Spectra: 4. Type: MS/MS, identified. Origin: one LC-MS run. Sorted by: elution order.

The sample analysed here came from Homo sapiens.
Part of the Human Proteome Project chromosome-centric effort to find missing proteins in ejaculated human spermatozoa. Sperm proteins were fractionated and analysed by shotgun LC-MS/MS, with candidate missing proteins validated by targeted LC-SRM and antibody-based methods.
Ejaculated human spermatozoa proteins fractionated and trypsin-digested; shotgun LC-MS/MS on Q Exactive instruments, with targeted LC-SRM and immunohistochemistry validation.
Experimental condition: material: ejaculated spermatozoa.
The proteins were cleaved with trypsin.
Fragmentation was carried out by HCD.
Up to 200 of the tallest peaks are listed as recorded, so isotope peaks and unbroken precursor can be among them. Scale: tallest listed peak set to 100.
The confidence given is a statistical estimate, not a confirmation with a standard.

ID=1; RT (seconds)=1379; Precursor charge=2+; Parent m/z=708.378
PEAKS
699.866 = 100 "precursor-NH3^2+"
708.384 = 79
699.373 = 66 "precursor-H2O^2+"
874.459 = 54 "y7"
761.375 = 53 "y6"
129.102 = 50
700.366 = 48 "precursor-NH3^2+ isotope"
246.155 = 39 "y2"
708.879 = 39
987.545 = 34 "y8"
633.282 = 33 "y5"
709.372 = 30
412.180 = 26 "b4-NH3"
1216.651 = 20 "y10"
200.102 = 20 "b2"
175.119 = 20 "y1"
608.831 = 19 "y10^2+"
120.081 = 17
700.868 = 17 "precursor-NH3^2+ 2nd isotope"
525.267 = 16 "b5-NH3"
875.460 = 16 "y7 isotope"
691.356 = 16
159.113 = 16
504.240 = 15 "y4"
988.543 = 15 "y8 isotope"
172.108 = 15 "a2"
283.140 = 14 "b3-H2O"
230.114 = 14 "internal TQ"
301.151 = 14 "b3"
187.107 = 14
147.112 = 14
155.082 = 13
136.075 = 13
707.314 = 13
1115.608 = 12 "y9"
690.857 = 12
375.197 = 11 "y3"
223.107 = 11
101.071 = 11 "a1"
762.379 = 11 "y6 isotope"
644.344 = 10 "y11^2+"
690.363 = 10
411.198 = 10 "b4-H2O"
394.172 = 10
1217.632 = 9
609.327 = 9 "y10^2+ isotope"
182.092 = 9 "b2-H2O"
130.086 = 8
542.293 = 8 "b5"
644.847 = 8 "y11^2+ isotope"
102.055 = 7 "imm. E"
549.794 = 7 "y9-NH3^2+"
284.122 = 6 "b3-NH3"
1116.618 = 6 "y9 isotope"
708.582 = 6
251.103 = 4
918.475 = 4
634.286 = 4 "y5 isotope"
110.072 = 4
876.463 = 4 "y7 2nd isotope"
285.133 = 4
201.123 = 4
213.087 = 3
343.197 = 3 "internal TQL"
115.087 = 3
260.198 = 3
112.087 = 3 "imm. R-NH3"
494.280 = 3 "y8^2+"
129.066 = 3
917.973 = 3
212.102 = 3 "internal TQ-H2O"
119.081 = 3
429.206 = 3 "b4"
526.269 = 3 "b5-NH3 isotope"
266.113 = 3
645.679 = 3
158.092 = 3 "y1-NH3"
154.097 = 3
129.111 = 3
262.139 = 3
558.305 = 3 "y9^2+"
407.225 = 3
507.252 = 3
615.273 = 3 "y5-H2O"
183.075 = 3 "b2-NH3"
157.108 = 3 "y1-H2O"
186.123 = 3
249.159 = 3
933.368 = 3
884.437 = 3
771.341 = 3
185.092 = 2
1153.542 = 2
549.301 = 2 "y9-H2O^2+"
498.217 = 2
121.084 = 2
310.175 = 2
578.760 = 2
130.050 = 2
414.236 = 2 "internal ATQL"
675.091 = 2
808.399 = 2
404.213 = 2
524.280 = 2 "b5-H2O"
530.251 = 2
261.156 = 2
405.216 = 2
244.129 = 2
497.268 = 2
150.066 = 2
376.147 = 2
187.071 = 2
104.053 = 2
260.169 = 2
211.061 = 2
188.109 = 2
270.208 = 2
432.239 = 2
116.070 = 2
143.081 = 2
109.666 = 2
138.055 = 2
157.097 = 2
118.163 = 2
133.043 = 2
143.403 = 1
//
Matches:
1) QATQLLKEEEAR | confident, 99%

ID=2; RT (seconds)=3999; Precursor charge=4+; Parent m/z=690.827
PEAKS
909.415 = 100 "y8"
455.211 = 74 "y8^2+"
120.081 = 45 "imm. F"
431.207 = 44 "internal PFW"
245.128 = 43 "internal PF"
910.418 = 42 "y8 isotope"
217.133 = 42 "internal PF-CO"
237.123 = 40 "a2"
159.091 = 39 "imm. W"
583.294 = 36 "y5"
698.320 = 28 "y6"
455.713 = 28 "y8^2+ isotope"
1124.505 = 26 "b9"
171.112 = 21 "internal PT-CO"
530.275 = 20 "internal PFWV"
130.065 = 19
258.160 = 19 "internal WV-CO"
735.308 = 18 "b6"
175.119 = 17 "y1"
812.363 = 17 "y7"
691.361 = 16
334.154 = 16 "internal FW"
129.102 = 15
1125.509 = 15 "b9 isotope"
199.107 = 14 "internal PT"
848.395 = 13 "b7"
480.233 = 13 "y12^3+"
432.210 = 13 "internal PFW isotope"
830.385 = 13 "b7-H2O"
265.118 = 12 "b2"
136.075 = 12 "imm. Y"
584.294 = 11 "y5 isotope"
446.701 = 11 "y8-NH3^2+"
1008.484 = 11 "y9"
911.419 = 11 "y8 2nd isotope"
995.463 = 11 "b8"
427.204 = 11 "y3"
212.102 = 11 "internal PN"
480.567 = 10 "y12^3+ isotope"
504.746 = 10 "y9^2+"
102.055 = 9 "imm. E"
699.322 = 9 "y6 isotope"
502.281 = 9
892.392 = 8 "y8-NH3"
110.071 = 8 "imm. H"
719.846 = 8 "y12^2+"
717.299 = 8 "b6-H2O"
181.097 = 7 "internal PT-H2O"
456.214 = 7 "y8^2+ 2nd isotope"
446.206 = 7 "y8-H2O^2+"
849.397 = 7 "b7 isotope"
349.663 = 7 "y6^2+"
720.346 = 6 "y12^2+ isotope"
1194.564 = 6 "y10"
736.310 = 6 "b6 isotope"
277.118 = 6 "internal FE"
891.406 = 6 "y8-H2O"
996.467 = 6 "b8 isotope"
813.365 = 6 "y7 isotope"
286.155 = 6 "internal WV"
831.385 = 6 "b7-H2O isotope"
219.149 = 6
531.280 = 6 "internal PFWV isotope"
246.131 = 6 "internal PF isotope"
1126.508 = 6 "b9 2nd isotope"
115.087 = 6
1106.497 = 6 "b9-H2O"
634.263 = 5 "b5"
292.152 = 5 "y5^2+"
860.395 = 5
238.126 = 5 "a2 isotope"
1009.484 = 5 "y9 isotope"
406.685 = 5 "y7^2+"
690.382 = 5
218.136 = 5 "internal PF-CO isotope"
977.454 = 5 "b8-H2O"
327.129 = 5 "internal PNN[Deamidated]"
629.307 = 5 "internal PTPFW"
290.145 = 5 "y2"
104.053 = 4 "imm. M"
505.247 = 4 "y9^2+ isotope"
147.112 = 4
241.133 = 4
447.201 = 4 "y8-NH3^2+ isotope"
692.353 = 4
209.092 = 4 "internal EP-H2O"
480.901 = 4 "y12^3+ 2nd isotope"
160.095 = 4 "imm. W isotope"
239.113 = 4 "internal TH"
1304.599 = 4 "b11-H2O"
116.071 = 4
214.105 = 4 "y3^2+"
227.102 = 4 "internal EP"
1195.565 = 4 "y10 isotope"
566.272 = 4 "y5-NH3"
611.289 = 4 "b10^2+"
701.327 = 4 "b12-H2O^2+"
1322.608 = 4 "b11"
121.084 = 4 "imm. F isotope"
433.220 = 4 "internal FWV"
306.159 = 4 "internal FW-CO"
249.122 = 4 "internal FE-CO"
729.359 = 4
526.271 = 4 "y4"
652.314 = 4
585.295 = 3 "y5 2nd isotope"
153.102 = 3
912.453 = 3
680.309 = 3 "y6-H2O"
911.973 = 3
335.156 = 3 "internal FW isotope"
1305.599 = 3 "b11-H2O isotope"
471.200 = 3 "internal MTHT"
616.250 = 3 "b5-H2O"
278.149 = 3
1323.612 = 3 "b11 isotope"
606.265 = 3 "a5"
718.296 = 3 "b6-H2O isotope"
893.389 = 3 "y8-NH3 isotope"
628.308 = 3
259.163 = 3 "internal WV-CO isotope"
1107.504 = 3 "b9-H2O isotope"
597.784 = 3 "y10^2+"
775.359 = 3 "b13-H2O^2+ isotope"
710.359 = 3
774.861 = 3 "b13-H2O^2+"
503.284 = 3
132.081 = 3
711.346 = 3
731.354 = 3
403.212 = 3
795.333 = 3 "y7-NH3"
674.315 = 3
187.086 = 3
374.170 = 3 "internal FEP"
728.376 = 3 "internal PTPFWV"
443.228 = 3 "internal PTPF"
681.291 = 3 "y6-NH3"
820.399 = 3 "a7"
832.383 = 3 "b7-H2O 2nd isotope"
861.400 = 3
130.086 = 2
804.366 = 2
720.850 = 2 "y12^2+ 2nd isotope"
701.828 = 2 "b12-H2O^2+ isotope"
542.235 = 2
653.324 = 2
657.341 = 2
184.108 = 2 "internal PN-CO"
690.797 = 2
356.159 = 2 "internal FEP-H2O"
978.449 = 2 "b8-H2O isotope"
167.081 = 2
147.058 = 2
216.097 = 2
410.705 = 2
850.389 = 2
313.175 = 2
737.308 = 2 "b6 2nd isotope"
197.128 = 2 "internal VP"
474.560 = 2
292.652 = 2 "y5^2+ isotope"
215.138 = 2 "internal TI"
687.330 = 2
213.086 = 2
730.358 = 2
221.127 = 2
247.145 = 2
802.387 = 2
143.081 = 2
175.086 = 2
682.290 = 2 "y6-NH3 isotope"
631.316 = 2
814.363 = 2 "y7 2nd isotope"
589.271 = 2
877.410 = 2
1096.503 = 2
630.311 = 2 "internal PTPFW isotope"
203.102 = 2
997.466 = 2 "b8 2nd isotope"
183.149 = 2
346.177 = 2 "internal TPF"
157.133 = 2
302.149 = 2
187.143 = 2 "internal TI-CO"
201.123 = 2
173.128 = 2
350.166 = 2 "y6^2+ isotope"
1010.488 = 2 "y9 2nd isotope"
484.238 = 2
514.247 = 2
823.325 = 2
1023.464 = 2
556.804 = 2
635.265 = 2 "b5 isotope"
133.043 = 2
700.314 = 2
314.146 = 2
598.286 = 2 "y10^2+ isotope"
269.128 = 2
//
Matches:
1) TYMTHTIFEPTPFWVPNN[Deamidated]GVHDR | confident, 99%

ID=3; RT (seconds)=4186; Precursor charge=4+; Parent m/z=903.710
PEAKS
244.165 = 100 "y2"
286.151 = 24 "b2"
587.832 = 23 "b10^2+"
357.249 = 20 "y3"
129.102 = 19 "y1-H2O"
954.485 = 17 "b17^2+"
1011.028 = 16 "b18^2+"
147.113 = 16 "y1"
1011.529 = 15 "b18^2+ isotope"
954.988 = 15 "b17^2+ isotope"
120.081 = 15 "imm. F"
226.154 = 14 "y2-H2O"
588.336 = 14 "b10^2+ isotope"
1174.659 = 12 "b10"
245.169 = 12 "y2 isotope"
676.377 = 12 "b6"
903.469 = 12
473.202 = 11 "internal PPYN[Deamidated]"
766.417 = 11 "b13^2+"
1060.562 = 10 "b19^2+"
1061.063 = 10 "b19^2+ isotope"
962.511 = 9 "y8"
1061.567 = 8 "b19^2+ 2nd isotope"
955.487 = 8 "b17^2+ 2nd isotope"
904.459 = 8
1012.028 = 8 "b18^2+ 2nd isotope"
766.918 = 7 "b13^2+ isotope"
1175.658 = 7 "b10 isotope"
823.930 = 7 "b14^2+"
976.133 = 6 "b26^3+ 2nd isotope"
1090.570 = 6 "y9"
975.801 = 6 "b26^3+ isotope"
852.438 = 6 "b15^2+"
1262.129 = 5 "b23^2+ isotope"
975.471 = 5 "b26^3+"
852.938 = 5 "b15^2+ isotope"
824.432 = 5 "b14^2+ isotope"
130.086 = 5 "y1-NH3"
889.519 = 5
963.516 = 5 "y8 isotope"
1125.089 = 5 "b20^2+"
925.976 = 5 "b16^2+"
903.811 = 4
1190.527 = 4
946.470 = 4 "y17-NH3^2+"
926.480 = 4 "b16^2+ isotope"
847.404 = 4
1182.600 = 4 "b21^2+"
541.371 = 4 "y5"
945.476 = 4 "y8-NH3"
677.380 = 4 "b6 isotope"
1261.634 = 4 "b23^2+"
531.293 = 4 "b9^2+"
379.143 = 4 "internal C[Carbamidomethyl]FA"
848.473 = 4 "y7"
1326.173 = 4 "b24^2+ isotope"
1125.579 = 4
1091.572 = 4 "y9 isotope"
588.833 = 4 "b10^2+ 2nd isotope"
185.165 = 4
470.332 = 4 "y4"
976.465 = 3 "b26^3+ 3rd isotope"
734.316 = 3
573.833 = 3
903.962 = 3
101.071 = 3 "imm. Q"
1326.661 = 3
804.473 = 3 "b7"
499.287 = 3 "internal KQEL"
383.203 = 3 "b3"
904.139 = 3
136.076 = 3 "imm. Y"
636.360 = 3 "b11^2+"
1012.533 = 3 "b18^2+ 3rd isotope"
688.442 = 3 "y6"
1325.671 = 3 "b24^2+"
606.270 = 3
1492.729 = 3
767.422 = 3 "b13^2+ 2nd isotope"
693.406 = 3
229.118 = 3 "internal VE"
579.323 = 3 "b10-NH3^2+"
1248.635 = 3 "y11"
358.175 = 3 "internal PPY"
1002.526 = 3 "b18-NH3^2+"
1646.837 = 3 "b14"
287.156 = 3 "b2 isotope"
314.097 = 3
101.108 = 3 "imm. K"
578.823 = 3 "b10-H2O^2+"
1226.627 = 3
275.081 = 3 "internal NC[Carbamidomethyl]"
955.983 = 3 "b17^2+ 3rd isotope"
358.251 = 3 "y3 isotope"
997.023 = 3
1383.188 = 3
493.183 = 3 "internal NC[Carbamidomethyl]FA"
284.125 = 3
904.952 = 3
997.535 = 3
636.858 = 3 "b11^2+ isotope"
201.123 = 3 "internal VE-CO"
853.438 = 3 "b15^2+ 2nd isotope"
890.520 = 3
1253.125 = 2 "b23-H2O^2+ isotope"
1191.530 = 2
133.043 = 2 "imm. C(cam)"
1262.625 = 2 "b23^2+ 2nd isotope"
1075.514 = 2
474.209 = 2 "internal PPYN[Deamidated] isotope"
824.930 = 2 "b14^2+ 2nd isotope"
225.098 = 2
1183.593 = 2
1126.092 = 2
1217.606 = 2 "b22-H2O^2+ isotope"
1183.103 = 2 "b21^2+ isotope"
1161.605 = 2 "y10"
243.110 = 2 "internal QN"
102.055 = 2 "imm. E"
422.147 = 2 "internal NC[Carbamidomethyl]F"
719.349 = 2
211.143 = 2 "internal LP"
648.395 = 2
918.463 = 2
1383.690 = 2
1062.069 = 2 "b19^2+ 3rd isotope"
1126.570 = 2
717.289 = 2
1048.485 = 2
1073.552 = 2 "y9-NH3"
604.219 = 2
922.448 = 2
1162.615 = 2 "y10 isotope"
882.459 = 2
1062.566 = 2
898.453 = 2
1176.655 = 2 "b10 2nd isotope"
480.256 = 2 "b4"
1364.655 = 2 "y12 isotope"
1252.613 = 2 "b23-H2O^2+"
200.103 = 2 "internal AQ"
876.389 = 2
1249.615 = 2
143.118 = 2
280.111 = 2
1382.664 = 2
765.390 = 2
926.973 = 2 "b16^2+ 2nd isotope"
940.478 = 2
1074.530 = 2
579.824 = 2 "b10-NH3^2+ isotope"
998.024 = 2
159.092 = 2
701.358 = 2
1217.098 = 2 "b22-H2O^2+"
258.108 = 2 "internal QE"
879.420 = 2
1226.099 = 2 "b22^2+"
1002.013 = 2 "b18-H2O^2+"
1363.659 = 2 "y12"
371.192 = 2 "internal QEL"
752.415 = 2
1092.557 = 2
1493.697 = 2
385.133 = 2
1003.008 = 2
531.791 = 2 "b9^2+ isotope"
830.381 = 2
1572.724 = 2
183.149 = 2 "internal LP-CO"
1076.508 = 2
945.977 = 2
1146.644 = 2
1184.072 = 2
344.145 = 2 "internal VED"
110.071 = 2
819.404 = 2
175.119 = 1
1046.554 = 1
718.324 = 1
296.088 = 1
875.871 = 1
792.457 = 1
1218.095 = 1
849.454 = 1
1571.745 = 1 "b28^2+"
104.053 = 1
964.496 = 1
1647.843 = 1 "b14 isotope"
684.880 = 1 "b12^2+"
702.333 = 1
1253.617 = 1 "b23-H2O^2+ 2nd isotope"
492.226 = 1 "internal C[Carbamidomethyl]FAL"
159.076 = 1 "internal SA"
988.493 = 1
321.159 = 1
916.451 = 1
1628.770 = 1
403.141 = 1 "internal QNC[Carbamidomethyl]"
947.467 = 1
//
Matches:
1) REPPPVKQELPPYN[Deamidated]GFGLVEDSAQNC[Carbamidomethyl]FALIPK | confident, 99%

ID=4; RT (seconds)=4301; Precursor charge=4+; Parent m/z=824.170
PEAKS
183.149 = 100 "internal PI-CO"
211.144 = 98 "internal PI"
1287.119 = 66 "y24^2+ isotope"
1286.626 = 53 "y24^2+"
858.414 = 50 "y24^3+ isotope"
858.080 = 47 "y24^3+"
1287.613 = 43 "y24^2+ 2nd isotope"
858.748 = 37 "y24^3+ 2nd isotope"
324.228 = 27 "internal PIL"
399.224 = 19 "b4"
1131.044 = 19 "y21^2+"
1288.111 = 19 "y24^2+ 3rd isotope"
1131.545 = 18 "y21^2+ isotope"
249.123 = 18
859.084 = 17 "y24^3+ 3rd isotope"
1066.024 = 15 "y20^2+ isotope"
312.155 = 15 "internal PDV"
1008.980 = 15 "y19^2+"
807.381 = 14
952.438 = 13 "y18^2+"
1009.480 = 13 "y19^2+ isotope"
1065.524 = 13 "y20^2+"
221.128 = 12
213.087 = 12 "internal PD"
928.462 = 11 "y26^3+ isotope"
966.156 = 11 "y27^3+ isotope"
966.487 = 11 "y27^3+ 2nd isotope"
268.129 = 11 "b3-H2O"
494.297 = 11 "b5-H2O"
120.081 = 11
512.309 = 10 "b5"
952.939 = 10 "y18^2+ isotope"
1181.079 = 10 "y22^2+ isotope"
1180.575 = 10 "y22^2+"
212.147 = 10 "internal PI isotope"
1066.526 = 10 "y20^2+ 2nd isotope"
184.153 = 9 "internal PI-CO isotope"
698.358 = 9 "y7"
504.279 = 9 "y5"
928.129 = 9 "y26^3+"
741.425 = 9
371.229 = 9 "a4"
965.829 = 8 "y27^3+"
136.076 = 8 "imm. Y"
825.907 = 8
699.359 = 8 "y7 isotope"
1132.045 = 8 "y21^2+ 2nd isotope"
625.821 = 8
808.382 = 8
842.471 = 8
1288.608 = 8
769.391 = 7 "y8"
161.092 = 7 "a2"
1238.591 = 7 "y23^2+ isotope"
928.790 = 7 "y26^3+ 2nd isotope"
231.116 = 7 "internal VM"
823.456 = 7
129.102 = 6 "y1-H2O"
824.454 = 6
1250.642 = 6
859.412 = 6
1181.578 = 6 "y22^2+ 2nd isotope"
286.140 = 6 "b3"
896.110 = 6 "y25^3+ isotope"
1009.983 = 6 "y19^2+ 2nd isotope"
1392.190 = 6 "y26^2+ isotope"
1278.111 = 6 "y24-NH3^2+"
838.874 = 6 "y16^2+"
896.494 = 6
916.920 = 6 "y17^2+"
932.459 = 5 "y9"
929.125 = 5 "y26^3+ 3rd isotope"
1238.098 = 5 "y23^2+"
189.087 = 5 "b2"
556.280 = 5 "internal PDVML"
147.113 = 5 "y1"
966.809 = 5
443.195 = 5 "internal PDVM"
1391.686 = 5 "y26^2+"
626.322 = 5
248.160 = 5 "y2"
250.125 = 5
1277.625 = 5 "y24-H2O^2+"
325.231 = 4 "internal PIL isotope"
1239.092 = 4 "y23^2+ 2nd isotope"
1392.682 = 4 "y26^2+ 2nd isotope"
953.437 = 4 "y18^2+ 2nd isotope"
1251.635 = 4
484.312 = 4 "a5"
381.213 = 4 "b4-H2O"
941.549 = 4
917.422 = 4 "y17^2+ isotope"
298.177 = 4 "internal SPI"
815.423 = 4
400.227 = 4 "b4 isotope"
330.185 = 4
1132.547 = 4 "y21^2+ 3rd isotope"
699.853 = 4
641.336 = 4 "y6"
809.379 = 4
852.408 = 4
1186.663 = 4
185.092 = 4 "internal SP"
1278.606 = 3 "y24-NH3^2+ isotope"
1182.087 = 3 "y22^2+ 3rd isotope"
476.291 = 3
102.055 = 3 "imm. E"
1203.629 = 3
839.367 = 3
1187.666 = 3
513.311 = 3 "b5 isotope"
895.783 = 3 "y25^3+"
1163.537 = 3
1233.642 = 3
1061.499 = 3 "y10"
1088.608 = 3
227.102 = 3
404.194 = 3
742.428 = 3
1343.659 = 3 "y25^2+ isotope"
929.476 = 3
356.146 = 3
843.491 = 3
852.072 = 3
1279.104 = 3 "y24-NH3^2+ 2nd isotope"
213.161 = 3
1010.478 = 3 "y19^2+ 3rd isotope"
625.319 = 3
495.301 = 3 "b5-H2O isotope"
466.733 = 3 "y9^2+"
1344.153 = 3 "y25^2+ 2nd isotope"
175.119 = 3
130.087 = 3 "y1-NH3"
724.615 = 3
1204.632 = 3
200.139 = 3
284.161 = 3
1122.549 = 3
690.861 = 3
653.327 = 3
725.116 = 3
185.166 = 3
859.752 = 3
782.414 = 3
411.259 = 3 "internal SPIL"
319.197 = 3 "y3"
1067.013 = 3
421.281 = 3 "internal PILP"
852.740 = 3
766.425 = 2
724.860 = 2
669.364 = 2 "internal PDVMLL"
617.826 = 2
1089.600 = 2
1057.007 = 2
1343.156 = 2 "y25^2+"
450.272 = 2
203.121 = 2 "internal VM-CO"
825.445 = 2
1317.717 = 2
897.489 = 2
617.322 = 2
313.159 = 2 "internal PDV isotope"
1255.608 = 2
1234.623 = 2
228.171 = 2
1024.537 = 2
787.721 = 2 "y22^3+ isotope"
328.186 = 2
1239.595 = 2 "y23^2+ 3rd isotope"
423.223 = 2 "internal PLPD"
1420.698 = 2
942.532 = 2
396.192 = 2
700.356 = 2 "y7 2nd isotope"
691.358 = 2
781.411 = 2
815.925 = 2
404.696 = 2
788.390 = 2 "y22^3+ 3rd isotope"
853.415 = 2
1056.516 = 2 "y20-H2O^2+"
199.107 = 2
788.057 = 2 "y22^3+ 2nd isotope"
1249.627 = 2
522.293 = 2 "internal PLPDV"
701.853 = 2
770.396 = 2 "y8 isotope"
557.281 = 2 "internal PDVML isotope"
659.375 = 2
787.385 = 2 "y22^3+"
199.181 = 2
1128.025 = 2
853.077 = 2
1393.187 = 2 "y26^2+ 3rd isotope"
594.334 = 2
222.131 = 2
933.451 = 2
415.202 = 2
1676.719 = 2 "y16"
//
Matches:
1) TSPILPLPDVMLLARPATGC[Carbamidomethyl]EEYAGHGQATK | confident, 99%